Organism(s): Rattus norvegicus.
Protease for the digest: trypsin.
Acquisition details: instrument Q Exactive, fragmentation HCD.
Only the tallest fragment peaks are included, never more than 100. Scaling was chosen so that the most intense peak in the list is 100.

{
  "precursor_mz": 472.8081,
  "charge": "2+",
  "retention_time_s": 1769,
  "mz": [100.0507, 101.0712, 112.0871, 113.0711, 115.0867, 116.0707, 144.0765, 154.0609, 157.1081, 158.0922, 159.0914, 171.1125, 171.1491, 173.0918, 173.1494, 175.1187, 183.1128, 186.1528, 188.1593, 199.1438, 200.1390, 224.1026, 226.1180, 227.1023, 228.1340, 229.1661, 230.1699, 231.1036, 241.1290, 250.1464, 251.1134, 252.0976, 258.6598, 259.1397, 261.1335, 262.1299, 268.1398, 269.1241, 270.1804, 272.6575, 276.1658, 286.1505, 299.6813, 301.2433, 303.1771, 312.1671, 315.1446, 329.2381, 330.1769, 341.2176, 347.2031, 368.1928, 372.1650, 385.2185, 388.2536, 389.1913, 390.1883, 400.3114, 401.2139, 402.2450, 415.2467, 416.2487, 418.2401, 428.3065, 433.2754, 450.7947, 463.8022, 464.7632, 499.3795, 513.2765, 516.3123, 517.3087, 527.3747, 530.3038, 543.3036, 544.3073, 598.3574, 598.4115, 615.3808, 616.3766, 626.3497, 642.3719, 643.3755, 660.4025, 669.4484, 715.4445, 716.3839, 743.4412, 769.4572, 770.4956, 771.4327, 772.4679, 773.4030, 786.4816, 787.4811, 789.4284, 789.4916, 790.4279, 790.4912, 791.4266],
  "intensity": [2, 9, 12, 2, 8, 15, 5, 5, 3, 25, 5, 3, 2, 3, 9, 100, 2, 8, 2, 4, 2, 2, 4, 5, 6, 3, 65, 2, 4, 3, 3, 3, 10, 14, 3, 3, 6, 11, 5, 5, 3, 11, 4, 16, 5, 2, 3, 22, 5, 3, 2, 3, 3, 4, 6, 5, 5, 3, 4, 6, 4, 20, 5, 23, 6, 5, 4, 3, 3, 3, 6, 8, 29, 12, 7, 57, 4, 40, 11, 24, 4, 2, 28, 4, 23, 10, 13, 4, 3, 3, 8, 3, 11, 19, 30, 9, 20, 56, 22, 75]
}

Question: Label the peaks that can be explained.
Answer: 175.1187 = y1; 276.1658 = y2; 347.2031 = y3; 418.2401 = y4; 517.3087 = y5; 616.3766 = y6; 329.2381 = b1; 428.3065 = b2; 527.3747 = b3; 598.4115 = b4; 669.4484 = b5; 770.4956 = b6; 157.1081 = y1-H2O; 158.0922 = y1-NH3; 259.1397 = y2-NH3; 330.1769 = y3-NH3; 401.2139 = y4-NH3; 301.2433 = a1; 400.3114 = a2; 499.3795 = a3; 463.8022 = prec-H2O²⁺; 270.1804 = int. VVA; 341.2176 = int. VVAA; 112.0871 = imm. R-NH3; 230.1699 = intact tag

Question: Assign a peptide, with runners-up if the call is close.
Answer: [+229.1629]-VVVAATR
Confidence: 99%

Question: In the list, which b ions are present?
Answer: b1, b2, b3, b4, b5 and b6.

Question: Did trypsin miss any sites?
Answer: Missed cleavages: none.